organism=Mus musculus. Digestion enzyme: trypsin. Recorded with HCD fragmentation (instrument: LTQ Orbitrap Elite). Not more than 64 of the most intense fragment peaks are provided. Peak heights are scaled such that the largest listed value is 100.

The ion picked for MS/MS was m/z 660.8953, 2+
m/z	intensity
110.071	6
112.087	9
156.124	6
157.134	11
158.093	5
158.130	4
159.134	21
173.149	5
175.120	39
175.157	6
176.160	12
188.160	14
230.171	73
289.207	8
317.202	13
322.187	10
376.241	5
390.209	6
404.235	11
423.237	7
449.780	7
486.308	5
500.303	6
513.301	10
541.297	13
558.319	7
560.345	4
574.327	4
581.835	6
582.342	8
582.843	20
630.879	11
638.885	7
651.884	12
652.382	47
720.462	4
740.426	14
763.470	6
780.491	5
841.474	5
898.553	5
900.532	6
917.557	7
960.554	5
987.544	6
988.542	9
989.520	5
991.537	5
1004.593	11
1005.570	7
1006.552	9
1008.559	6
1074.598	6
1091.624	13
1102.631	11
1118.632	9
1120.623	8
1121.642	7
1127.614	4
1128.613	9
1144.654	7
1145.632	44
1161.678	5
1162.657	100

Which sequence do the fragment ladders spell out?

The precursor is at m/z 660.8953, its charge is 2+, and its neutral mass is 1319.776 Da.

Reading from the C-terminal end, the y series starts at water plus a proton (19.018):
y1 175.120: +156.102 = R
y2 322.187: +147.067 = F
y3 423.237: +101.050 = T
y4 780.491: +357.254 = K(+229.16)
y5 917.557: +137.066 = H
y6 1004.593: +87.036 = S
The gap from the last y ion to the whole peptide (MH+) is 316.19, which corresponds to S with the terminal +229.16

Starting from a proton (1.007), the b series reads from the N-terminus:
b1 317.202: +316.195 = S with the terminal +229.16
b2 404.235: +87.033 = S
b3 541.297: +137.062 = H
b4 898.553: +357.256 = K(+229.16)
Subtracting water and the last b ion from MH+: 404.22 = unidentified residues

We match the spectrum to (+229.16)-SSHK(+229.16)TFR, calculated mass 1319.772 Da.

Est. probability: 99%
Assignments: y1 = 175.120 | y2 = 322.187 | y3 = 423.237 | y4 = 780.491 | y5 = 917.557 | y6 = 1004.593 | b1 = 317.202 | b2 = 404.235 | b3 = 541.297 | b4 = 898.553 | b4++ = 449.780 | b5++ = 500.303 | y1-NH3 = 158.093 | y4-NH3 = 763.470 | y5-NH3 = 900.532 | y6-NH3 = 987.544 | a1 = 289.207 | a2 = 376.241 | a3 = 513.301 | precursor-H2O++ = 651.884 | precursor-NH3++ = 652.382 | Imm-H = 110.071 | Imm-R-NH3 = 112.087 | tag ion = 230.171